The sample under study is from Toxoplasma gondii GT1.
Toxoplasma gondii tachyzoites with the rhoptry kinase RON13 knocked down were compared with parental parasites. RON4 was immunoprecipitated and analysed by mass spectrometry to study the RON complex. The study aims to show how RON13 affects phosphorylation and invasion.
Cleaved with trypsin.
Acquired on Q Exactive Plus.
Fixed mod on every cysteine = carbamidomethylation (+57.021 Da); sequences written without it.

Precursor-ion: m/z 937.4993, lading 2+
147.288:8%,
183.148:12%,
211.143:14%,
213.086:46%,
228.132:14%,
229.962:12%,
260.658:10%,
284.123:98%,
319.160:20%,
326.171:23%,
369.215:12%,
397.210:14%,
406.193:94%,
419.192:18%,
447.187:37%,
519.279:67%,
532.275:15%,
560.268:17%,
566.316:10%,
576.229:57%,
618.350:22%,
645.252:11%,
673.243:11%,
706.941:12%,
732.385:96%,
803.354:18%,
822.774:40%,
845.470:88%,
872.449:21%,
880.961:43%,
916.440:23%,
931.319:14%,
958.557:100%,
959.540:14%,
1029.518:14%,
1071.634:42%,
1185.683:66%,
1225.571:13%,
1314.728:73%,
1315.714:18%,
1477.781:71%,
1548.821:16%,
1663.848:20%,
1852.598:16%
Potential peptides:
  IPDAYENLLLNVLSGDK (very high)
Modifications: none | Molecular formula: C84H136N20O28 | Precursor mass error: +0.4 ppm | Share of listed intensity explained: 86% | From protein: Glucose-6-phosphate 1-dehydrogenase (TGGT1_294200, A0A125YWK6) | Organism: Toxoplasma gondii | Neutral mass: 1872.984 Da | Residues the ladder does not order: G15-K17
Marked peaks: 319.160 (y(3)), 406.193 (y(4)), 519.279 (y(5)), 618.350 (y(6)), 732.385 (y(7)), 845.470 (y(8)), 958.557 (y(9)), 1071.634 (y(10)), 1185.683 (y(11)), 1314.728 (y(12)), 1477.781 (y(13)), 1548.821 (y(14)), 1663.848 (y(15)), 880.961 (y(16)^2+), 211.143 (b(2)), 326.171 (b(3)), 397.210 (b(4)), 560.268 (b(5)), 803.354 (b(7)), 916.440 (b(8)), 1029.518 (b(9)), 872.449 (y(16)-17^2+), 183.148 (a(2)), 369.215 (a(4)), 532.275 (a(5)), 213.086 (PD internal), 228.132 (NL internal), 284.123 (PDA internal), 447.187 (PDAY internal), 576.229 (PDAYE internal)